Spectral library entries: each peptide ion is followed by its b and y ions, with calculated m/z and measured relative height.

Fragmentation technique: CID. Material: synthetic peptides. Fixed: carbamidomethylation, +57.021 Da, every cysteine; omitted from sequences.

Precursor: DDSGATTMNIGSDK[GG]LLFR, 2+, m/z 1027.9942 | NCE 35
322.19|5 y2;
435.27|10 y3;
446.15|2 b5;
547.20|3 b6;
548.36|8 y4;
638.85|1 y10(2+);
648.25|3 b7;
704.37|2 y11(2+);
754.90|3 y12(2+);
779.29|6 b8;
790.49|22 y5;
805.42|11 y13(2+);
840.94|4 y14(2+);
869.45|7 y15(2+);
893.33|4 b9;
905.52|10 y6;
912.97|22 y16(2+);
970.48|10 y17(2+);
992.55|17 y7;
1006.41|19 b10;
1049.57|100 y8;
1063.44|2 b11;
1150.47|1 b12;
1162.66|25 y9;
1265.49|3 b13;
1276.70|45 y10;
1407.74|23 y11;
1507.63|2 b14;
1508.79|18 y12;
1609.84|8 y13;
1620.72|4 b15;
1733.80|5 b16;
1880.87|4 b17

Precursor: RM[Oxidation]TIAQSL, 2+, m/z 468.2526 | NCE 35
219.13|51 y2;
295.16|2 b5(2+);
304.14|2 b2;
347.19|12 y3;
359.19|10 b6(2+);
402.71|100 b7(2+);
405.19|2 b3;
418.23|16 y4;
518.28|29 b4;
531.31|2 y5;
589.31|25 b5;
632.36|1 y6;
717.37|88 b6;
804.40|16 b7

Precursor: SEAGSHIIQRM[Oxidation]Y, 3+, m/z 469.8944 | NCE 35
182.08|1 y1;
217.08|19 b2;
288.12|2 b3;
398.20|1 b8(2+);
532.27|1 y8(2+);
560.78|13 y9(2+);
596.30|100 y10(2+);
613.28|3 y4;
660.82|3 y11(2+);
726.36|2 y5

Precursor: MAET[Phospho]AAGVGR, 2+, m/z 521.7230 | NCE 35
175.12|5 y1;
203.08|4 b2;
230.14|1 y5(2+);
232.14|13 y2;
331.21|16 y3;
332.13|5 b3;
388.23|29 y4;
420.68|6 y8(2+);
456.20|6 y9(2+);
459.27|33 y5;
513.14|100 b4;
530.30|7 y6;
584.18|6 b5;
655.22|5 b6;
711.32|6 y7;
712.24|3 b7;
811.31|4 b8;
840.36|5 y8;
868.33|2 b9;
911.40|3 y9

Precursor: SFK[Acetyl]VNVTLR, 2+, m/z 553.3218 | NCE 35
175.12|4 y1;
235.11|8 b2;
288.20|8 y2;
389.25|37 y3;
405.21|66 b3;
436.27|96 y7(2+);
488.32|11 y4;
504.28|33 b4;
509.81|5 y8(2+);
602.36|74 y5;
618.32|4 b5;
701.43|100 y6;
717.39|18 b6;
818.44|5 b7;
871.54|48 y7;
931.52|4 b8

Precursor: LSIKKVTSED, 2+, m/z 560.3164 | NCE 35
201.12|9 b2;
263.09|8 y2;
314.21|3 b3;
350.12|11 y3;
385.76|6 b7(2+);
403.72|8 y7(2+);
429.28|6 b8(2+);
442.30|8 b4;
451.17|20 y4;
460.26|77 y8(2+);
493.80|86 b9(2+);
503.77|100 y9(2+);
550.24|6 y5;
570.40|6 b5;
669.47|28 b6;
678.33|47 y6;
770.51|28 b7;
806.43|59 y7;
857.55|12 b8;
919.51|22 y8;
986.59|3 b9;
1006.54|6 y9

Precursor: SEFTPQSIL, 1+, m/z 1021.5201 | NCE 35
465.20|3 b4;
557.33|87 y5;
658.38|14 y6;
690.31|8 b6;
777.34|13 b7;
805.45|8 y7;
890.43|100 b8

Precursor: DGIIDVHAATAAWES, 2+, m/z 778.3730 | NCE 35
235.09|3 y2;
286.14|4 b3;
399.22|3 b4;
421.17|25 y3;
492.21|18 y4;
514.25|3 b5;
532.77|4 b11(2+);
563.25|6 y5;
568.29|11 b12(2+);
613.32|5 b6;
635.81|8 y12(2+);
661.33|45 b13(2+);
664.29|12 y6;
692.35|1 y13(2+);
720.86|1 y14(2+);
725.85|96 b14(2+);
735.33|3 y7;
750.38|31 b7;
806.37|1 y8;
821.42|2 b8;
892.45|24 b9;
943.43|4 y9;
993.50|18 b10;
1042.50|4 y10;
1064.54|60 b11;
1135.57|100 b12;
1157.52|12 y11;
1270.61|5 y12;
1321.65|39 b13